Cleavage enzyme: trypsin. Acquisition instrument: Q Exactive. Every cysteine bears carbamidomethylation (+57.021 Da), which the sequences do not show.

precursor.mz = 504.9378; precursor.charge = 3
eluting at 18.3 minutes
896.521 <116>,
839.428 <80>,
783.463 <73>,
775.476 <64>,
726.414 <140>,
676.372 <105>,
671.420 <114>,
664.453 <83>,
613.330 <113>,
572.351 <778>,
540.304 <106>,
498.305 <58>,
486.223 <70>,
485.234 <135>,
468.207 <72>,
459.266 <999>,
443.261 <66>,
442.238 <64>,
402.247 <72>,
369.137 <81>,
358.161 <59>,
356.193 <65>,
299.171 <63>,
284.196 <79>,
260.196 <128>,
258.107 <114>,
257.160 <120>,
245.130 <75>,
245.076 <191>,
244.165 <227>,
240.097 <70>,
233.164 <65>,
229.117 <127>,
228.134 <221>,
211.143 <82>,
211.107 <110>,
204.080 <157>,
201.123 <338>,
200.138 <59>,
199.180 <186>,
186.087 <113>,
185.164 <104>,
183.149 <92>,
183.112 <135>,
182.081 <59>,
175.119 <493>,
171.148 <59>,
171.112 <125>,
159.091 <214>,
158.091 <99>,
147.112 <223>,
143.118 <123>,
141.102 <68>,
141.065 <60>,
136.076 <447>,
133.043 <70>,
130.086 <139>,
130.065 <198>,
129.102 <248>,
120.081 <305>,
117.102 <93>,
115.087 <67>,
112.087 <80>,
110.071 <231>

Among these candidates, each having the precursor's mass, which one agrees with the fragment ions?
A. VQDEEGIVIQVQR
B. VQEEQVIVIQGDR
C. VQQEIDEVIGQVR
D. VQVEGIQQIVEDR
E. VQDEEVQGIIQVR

Candidate C.

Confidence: 99%
Ion assignments: 175.119: y1, 402.247: y3, 459.266: y4, 572.351: y5, 671.420: y6, 228.134: b2, 356.193: b3, 485.234: b4, 158.091: y1-17, 257.160: y2-17, 442.238: y4-17, 211.107: b2-17, 468.207: b4-17, 200.138: a2, 299.171: internal-IGQ, 358.161: internal-EID, 486.223: internal-QEID, 112.087: imm R-17